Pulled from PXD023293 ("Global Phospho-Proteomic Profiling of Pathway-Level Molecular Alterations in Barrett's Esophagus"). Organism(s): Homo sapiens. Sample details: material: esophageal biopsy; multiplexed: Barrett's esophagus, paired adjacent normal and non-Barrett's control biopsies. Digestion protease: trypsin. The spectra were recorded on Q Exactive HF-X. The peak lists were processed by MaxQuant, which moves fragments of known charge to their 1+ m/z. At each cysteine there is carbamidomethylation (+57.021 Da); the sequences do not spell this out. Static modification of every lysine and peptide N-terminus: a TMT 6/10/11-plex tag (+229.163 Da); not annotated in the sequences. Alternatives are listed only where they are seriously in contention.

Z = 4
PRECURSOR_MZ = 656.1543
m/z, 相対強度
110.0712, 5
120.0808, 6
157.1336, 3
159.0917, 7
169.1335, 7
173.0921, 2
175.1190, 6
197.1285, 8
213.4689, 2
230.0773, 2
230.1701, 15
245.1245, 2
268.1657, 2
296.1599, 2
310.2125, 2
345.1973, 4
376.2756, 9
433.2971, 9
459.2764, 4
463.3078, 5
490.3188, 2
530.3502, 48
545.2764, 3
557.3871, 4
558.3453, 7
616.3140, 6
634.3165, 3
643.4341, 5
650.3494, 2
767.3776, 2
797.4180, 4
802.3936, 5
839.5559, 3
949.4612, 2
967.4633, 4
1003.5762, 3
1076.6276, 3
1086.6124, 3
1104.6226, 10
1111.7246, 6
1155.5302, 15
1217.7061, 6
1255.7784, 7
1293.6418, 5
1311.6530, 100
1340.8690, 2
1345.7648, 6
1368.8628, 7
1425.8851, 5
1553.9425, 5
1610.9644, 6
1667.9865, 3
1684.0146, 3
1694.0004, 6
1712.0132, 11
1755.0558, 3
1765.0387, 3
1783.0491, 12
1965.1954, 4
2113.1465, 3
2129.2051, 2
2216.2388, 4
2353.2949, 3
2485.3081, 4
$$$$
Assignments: 376.28 y1 | 433.30 y2 | 530.35 y3 | 643.43 y4 | 839.56 y6 | 459.28 b3 | 558.35 b4 | 1111.72 b7 | 1255.78 b9 | 1368.86 b10 | 1425.89 b11 | 1553.94 b12 | 1610.96 b13 | 1712.01 b14 | 1783.05 b15 | 1694.00 b14-H2O | 1765.04 b15-H2O | 1340.87 a10 | 1684.01 a14 | 1755.06 a15 | 268.17 internal APV | 310.21 internal PVL | 230.17 tag ion
Suggested sequence: AASVPVKGSLGQGTAPVLPGK
Match confidence: very strong
Mods: only the fixed ones | Formula: C110[13C]12H208N27[15N]3O32 | Calculated mass: 2620.5885 Da | Explained intensity: 40% | Cleavages seen: 14 of 20 | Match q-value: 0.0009 | Source protein: Treacle protein (TCOF1, Q13428) | Location: 726-746 | Taxon: Homo sapiens | Order not shown by the fragments: A1-S3, P5-K7, G8-S9, P16-V17